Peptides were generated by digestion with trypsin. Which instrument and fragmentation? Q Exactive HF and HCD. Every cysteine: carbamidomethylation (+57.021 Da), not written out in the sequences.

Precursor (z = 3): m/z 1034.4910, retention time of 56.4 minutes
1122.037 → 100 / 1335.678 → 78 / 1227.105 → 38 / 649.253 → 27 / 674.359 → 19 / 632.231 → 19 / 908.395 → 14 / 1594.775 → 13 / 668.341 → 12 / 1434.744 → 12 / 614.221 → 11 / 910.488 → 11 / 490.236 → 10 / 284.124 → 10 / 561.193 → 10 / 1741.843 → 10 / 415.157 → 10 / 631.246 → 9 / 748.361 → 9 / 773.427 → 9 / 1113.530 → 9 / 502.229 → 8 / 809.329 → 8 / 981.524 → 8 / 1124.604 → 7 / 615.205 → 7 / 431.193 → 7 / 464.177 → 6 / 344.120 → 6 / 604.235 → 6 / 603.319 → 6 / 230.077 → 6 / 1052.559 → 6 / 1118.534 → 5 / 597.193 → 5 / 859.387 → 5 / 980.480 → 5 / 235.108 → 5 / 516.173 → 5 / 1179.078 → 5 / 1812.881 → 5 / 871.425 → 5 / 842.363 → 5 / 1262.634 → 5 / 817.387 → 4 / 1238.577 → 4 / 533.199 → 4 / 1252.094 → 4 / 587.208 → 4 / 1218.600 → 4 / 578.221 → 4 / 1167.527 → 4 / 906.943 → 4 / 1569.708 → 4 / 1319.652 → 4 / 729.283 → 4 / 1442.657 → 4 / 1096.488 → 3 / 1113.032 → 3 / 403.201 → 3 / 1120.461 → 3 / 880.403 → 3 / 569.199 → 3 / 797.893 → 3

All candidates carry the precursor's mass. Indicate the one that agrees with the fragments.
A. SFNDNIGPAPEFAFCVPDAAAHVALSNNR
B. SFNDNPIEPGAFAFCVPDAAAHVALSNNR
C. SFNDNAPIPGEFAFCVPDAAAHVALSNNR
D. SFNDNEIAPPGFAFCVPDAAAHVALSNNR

C. b and y ions matched in the spectrum: 23 for A, 23 for B, 27 for C and 23 for D.

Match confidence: 99%
Peak annotations: 1122.037 y21 2+ | 1335.678 y13 | 1227.105 y23 2+ | 649.253 b6 | 674.359 y6 | 632.231 b6-NH3 | 1594.775 y15 | 668.341 y13 2+ | 1434.744 y14 | 910.488 y8 | 490.236 y4 | 284.124 internal-PGE | 561.193 b5-NH3 | 1741.843 y16 | 415.157 internal-NDNA | 631.246 b6-H2O | 773.427 y7 | 1113.530 y21-NH3 2+ | 502.229 internal-PGEFA | 981.524 y9 | 431.193 internal-PGEF | 464.177 b4 | 344.120 internal-NDN | 603.319 y5 | 230.077 internal-ND | 1052.559 y10 | 859.387 b8 | 980.480 y18 2+ | 235.108 b2 | 1812.881 y17 | 871.425 y16 2+ | 842.363 b8-NH3 | 1262.634 y24 2+ | 1218.600 y23-NH3 2+ | 578.221 b5 | 906.943 y17 2+ | 1319.652 y25 2+ | 729.283 b7-NH3 | 1113.032 y21-H2O 2+ | 403.201 y3 | 797.893 y15 2+